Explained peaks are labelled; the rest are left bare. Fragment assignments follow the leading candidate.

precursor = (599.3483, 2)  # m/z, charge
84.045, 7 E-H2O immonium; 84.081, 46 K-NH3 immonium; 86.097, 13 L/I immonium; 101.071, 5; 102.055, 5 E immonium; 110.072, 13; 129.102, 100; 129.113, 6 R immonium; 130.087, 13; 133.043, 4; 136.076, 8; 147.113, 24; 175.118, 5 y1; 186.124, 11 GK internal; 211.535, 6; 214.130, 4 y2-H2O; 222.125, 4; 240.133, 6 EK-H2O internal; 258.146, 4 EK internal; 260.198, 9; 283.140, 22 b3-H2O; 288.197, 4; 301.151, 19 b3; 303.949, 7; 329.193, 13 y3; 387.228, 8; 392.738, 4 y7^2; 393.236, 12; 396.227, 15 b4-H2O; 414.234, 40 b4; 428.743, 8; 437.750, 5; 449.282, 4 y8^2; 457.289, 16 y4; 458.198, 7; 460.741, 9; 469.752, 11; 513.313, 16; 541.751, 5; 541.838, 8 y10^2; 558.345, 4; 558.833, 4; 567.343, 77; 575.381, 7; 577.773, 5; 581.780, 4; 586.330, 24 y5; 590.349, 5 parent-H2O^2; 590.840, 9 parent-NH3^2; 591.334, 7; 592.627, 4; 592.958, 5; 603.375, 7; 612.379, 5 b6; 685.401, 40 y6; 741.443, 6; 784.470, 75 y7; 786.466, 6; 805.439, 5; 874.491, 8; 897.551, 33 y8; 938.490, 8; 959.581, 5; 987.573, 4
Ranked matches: {"DGKIVVEKPGR": "99%"}
Molecular formula: C52H92N16O16
Share of listed intensity explained: 50%
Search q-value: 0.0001
Protein: Titin (Ttn, A2ASS6)
Protein's organism: Mus musculus
Order not fixed by the main ion series: G2-K3, P9-G10

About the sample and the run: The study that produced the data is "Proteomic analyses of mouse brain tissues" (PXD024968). organism=Mus musculus. Protein digestion was performed with trypsin. Mass spectrometer: Q Exactive HF. Fragmentation method: HCD.